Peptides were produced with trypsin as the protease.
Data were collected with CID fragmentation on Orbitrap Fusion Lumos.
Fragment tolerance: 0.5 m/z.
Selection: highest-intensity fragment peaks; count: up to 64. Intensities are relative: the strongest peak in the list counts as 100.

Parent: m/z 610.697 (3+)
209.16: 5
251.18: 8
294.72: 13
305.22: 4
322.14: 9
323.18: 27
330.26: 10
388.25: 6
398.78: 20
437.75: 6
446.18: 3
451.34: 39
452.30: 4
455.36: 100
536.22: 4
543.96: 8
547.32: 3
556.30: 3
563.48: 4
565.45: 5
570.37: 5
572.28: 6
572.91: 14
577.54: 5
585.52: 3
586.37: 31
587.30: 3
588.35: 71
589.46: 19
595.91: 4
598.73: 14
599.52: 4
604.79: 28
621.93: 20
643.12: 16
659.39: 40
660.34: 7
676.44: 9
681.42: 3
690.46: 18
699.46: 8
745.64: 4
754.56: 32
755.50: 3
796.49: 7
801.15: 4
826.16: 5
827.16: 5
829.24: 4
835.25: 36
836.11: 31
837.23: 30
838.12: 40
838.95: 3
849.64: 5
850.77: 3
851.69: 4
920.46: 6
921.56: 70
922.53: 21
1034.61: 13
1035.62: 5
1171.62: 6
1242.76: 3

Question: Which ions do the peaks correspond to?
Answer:
m/z 451.34: y1 +K(+304.21)
m/z 588.35: y2 +H
m/z 294.72: y2 2+
m/z 659.39: y3 +A
m/z 330.26: y3 2+
m/z 796.49: y4 +H
m/z 398.78: y4 2+
m/z 455.36: y5 2+ +L
m/z 556.30: y7 2+ +SD
m/z 921.56: b6
m/z 1034.61: b7 +L
m/z 1171.62: b8 +H
m/z 586.37: b8 2+
m/z 1242.76: b9 +A
m/z 621.93: b9 2+
m/z 690.46: b10 2+ +H
m/z 570.37: y2-H2O
m/z 547.32: y7-H2O 2+
m/z 681.42: b10-H2O 2+
m/z 604.79: p-H2O 3+
m/z 589.46: y2 isotope
m/z 660.34: y3 isotope
m/z 922.53: b6 isotope
m/z 1035.62: b7 isotope

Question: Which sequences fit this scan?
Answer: (+304.21)-LSTLSDLHAHK(+304.21) (99%)

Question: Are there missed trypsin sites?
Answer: None present.